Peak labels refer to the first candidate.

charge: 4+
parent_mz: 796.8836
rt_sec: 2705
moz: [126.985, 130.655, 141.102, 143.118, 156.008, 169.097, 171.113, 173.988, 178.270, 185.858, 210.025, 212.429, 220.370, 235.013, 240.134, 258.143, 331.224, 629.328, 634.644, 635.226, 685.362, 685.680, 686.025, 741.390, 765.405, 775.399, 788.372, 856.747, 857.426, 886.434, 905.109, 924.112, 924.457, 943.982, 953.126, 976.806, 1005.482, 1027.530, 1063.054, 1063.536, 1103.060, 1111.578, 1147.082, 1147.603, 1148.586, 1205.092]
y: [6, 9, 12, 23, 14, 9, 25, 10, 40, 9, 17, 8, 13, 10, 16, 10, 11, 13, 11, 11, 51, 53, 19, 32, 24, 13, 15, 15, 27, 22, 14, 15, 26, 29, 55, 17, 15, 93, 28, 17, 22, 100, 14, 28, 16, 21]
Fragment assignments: y_7 (924.46), y_15+++ (629.33), y_17++ +PA (1027.53), y_17+++ (685.36), y_18++ +A (1063.05), y_19++ +P (1111.58), y_19+++ (741.39), y_20++ +A (1147.08), y_22+++ +C(cam)D (856.75), y_28+++ (1005.48), b_2 +VA (171.11), b_3 +S (258.14), y_8-NH3 (1063.54), y_14-NH3++ (886.43), y_19-NH3++ (1103.06), b_3-H2O (240.13), a_2 (143.12), AP-CO internal (141.10), AP internal (169.10)
Best candidate: VASASGGSC(cam)DAPAPAPFNHRPGRPYC(cam)PFIK
How sure: high
Other contenders: -
PTMs: carbamidomethylation on C9 and carbamidomethylation on C26
Theoretical neutral mass: 3183.5131 Da
Precursor error: -2.4 ppm
Bond coverage: 9 of 29
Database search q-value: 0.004
From protein: Drebrin (Dbn1, Q9QXS6)
Protein positions: 300-329
Measured neutral mass: 3183.505 Da

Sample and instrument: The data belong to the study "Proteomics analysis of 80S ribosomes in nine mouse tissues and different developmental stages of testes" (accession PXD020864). The material is from Mus musculus. Recorded for this sample: material: brain; time: adult; extract: 80S ribosome (monosome) proteins. Protease for the digest: trypsin. The fragmentation method was HCD, and the measurements were made on Orbitrap Fusion Lumos.